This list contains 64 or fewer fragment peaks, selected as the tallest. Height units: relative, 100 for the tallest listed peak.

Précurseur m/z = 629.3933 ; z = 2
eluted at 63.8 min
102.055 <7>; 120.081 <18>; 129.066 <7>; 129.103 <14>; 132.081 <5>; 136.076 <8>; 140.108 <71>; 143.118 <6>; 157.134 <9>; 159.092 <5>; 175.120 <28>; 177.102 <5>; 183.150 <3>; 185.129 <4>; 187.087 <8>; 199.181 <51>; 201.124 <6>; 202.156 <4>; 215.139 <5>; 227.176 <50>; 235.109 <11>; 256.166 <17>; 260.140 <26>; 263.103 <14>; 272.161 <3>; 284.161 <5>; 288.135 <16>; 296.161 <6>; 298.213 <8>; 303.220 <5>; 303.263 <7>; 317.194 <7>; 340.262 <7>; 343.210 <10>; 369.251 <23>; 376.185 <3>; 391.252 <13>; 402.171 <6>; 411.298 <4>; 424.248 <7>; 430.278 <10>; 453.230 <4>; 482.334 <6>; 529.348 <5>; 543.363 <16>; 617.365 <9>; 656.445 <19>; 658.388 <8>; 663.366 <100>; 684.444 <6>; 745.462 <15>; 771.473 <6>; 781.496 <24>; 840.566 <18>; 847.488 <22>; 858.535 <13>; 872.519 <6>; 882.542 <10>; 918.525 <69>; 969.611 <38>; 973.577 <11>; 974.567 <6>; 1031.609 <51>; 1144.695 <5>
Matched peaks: y5 at 663.366; y7 at 918.525; a2 at 199.181; y8 at 1031.609; b2 at 227.176; y1 at 175.120; int IAK[Propionyl] at 369.251; y6 at 847.488; immonium F at 120.081; int AK[Propionyl] at 256.166; int IA-CO at 157.134; b5²⁺ at 298.213; b3 at 340.262; y6²⁺ at 424.248; int LIAK[Propionyl] at 482.334; y9 at 1144.695; int IA at 185.129; b4 at 411.298; y3 at 453.230
Candidate sequences:
* ILIAK[Propionyl]PIMFR - fairly high
Mods: propionylation on K5
Elemental formula: C61H104N14O12S
Monoisotopic mass: 1256.7679 Da
Explained intensity: 49%
Backbone bonds with an ion: 7 of 9
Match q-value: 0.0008
Protein match: Ras GTPase-activating protein-binding protein 2 (G3BP2, Q9UN86)
Order not fixed by the main ion series: P6-I7, M8-F9

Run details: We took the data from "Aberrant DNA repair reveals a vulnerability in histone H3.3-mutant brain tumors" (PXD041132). The biological source of the sample is Homo sapiens. The study asks how pediatric glioma histone H3.3 mutations (K27M, G34R, G34V) affect histone modifications alongside aberrant DNA repair. U2OS cells expressing SNAP-tagged wild-type or mutant H3.3 were extracted, and histone bands were profiled for post-translational modifications by label-free LC-MS/MS, with solvent blanks included. The sample: strain: U2OS; material: cells (histone gel bands from total extract). Digestion protease: trypsin. Instrument: Q Exactive HF (fragmentation by HCD).